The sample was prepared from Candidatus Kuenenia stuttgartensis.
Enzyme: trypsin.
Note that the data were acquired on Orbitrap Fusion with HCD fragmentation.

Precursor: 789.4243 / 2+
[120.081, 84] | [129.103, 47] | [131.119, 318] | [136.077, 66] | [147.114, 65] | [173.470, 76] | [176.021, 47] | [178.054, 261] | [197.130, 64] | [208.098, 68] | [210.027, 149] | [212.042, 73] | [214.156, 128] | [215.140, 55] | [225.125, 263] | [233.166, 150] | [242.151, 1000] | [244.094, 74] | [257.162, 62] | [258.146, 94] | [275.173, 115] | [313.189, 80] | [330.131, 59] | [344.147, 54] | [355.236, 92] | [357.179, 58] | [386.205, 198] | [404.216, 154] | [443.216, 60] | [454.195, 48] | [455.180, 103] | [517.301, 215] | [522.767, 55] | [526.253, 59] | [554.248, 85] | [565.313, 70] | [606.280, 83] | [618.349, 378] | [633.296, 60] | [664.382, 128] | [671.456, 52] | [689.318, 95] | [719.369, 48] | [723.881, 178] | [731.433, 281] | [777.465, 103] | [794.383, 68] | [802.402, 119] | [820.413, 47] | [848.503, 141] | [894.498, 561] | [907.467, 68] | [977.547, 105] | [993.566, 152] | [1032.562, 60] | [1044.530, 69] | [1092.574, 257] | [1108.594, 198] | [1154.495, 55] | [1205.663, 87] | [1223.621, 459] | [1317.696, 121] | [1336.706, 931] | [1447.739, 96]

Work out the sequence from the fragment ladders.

Precursor at m/z 789.4243 and 2+, hence neutral mass 1576.834 Da.

Start at 19.018 (water plus a proton) and follow the y series from the C-terminus:
y1 147.114: +128.096 = K
y2 275.173: +128.059 = Q
y3 404.216: +129.043 = E
y4 517.301: +113.085 = L/I
y5 618.349: +101.048 = T
y6 731.433: +113.084 = L/I
y7 894.498: +163.065 = Y
y8 993.566: +99.068 = V
y9 1108.594: +115.028 = D
y10 1223.621: +115.027 = D
y11 1336.706: +113.085 = L/I
What remains between the final y ion and the whole peptide (MH+)? 241.14 = a gap that could be L/I + Q

The b series goes from the N-terminus, and its starting value is a proton (1.007):
b2 242.151: +241.144 = a gap that could be L/I + Q
b3 355.236: +113.085 = L/I

Reading, N- to C-terminus: [241.144]LDDVYLTLEQK (unresolved stretches are given as masses). Any L could be I.

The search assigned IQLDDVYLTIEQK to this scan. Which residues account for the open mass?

- IQ: calculated 241.143, observed 241.144
The peptide's calculated mass is 1576.835 Da.

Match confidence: 0.99
Assignments: 129.103: y1-H2O | 136.077: imm(Y) | 147.114: y1 | 197.130: internal LT-H2O | 214.156: a2 | 215.140: internal LT | 225.125: b2-NH3 | 242.151: b2 | 257.162: y2-H2O | 258.146: y2-NH3 | 275.173: y2 | 330.131: internal DDV | 344.147: internal LDD | 355.236: b3 | 357.179: internal QLD | 386.205: y3-H2O | 404.216: y3 | 443.216: internal LDDV | 517.301: y4 | 618.349: y5 | 723.881: y12-H2O++ | 731.433: y6 | 894.498: y7 | 993.566: y8 | 1044.530: b9-NH3 | 1108.594: y9 | 1223.621: y10 | 1336.706: y11 | 1447.739: y12-NH3